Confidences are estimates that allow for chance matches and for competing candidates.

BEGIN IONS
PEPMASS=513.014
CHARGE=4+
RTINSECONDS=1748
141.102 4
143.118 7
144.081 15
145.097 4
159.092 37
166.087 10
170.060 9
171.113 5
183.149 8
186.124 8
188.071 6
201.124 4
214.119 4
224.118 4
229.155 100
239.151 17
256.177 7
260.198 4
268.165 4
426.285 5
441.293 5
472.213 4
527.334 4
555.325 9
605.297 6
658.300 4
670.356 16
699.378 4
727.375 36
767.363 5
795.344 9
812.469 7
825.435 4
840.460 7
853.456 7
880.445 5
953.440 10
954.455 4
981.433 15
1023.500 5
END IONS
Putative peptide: VRIGEDGLWAEDRWHPL, 99%
Mods: none
Formula: C93H137N27O26
Theoretical neutral mass: 2048.0228 Da
Explained intensity: 64%
Bonds covered: 8 of 16
Measured neutral mass: 2048.027 Da
Order not shown by the fragments: V1-R2, I3-G4, A10-H15, P16-L17
Identified fragments: y2 +PL = 229.155; y8 = 1023.500; y9^2+ +W = 605.297; b2 +VR = 256.177; b4 +IG = 426.285; b5 +E = 555.325; b6 +D = 670.356; b7 +G = 727.375; b8 +L = 840.460; b2-NH3 = 239.151; a5 = 527.334; a7 = 699.378; a8 = 812.469; int(IG-CO) = 143.118; int(IG) = 171.113; int(AEDR) = 472.213; imm. W = 159.092

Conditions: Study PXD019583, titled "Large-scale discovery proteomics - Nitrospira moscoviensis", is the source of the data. Organism(s): Nitrospira moscoviensis. Sample conditions: strain: M-1; genome: NZ_CP011801.1; material: cells; medium: NOB mineral salts medium with nitrite; setting: membrane bioreactor, steady state; extract: membrane protein fraction (DDM solubilised). Cleavage enzyme: chymotrypsin. What were the spectra measured on? Q Exactive.